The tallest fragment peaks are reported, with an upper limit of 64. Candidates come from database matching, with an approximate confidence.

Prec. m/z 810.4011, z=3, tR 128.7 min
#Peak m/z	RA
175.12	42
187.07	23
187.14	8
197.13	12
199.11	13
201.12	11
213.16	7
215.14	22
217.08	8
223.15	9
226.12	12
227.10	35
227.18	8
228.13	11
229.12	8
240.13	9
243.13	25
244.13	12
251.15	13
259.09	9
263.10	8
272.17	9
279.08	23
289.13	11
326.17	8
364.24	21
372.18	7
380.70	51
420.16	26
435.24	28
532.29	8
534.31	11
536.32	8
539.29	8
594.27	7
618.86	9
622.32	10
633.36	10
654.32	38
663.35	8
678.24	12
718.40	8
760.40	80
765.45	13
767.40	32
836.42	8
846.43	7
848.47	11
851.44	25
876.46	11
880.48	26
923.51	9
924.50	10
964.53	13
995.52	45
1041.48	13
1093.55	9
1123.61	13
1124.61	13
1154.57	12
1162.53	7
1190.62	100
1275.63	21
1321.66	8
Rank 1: C(+39.99)YLEELLHILTDADPEVC(+57.02)KK
Assignment confidence: 0.40
Precursor neutral mass: 2428.181 Da
Explained peaks: 279.08 = a2, 326.17 = int(PEV), 364.24 = int(LLH), 372.18 = int(LEE), 380.70 = y6++, 420.16 = b3, 435.24 = y3, 534.31 = y4, 663.35 = y5, 678.24 = b5, 760.40 = y6, 876.46 = y15++, 1041.48 = b8, 1154.57 = b9, 1162.53 = y10, 1275.63 = y11

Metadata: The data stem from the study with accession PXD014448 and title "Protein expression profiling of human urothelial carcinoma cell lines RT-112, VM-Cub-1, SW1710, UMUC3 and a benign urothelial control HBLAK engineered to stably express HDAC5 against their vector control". The sample comes from Homo sapiens. Conditions of this sample: strain: UM-UC-3; material: cultured cells; genotype: empty vector control; health: urothelial carcinoma; medium: DMEM GlutaMAX with 10% fetal calf serum. The peptides come from proteins digested with trypsin. Fragment spectra were generated by HCD and measured on Q Exactive.